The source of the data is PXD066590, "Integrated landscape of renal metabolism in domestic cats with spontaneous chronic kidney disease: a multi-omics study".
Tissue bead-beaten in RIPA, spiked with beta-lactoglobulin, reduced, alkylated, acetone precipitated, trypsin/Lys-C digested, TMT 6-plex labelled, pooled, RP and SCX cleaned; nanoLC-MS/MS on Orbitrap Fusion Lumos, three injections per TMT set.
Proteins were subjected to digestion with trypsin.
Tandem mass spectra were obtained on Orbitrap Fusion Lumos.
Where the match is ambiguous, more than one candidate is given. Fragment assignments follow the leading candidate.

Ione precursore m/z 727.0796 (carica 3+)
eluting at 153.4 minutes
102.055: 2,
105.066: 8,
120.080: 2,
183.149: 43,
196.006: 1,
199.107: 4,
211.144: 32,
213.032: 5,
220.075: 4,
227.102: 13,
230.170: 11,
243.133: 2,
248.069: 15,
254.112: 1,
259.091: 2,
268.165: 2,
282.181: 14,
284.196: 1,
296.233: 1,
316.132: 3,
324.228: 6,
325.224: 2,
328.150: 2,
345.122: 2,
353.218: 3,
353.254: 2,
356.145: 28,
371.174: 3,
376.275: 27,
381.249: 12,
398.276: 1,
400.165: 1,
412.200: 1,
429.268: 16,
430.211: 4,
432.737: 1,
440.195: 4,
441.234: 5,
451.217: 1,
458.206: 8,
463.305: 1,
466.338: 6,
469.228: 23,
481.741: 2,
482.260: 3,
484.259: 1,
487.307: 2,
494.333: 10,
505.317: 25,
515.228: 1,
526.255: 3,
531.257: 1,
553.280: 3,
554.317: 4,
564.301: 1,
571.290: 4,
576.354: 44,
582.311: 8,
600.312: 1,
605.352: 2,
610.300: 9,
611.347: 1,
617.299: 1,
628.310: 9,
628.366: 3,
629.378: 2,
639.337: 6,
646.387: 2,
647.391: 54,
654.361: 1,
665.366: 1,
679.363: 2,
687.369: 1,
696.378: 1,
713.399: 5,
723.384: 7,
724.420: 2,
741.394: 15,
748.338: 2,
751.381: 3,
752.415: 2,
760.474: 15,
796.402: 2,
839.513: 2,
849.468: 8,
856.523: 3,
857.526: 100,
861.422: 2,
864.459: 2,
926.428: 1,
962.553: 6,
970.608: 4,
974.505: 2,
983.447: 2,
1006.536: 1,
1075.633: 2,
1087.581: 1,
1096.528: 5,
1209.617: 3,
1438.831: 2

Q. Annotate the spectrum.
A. 857.526 (y6), 647.391 (y4), 576.354 (y3), 183.149 (int PI-CO), 211.144 (int PI), 356.145 (int PEE), 376.275 (y1), 505.317 (y2), 469.228 (int IPEE), 429.268 (y6++), 741.394 (b7), 248.069 (b2), 760.474 (y5), 282.181 (int PLA), 227.102 (int PE), 381.249 (int PIIG), 230.170 (tag ion), 494.333 (int PIIGI), 628.310 (b6), 610.300 (b6-H2O), 458.206 (b4), 582.311 (int PEELI), 723.384 (b7-H2O), 324.228 (int PII), 713.399 (a7), 1096.528 (b10), 571.290 (b5), 970.608 (y7), 199.107 (int PE-CO), 440.195 (b4-H2O), 220.075 (a2), 430.211 (a4), 553.280 (b5-H2O), 371.174 (int C(cam)PI), 353.218 (int PLAA), 1209.617 (b11), 482.260 (int PLAAE), 487.307 (y2-H2O), 345.122 (b3), 839.513 (y6-H2O), 679.363 (int PEELIP), 268.165 (int GIP), 259.091 (int EE), 629.378 (y4-H2O), 243.133 (int EL), 1438.831 (y11), 102.055 (immonium E), 484.259 (int C(cam)PII), 284.196 (int IIG), 600.312 (a6)

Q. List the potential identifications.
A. SC(cam)PIIGIPEELIPLAAEK(tmt)
Certainty: near certain, 99%
Also possible: none found

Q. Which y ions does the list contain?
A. y1, y2, y3, y4, y5, y6, y7 and y11.